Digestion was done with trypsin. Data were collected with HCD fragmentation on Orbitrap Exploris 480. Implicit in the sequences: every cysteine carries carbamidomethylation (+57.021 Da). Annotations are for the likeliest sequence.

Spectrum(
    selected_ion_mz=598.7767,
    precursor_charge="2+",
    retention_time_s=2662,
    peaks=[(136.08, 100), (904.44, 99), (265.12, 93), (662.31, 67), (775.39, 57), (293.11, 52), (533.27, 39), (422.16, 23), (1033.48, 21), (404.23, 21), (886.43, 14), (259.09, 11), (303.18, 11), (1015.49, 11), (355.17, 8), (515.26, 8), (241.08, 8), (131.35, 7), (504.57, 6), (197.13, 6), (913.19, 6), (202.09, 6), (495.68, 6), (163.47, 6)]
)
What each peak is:
immonium Y	136.08
internal-EE-H2O	241.08
internal-EE	259.09
a2	265.12
b2	293.11
b3	422.16
internal-QLSW	515.26
y6	775.39
y7-H2O	886.43
y7	904.44
y8	1033.48
Proposed peptide: YEEEQLSWL
Match confidence: 0.85
Not ruled out: anything else (confidence 0.15)
Precursor mass error: -0.7 ppm; Stretches of unproven order: E4-L9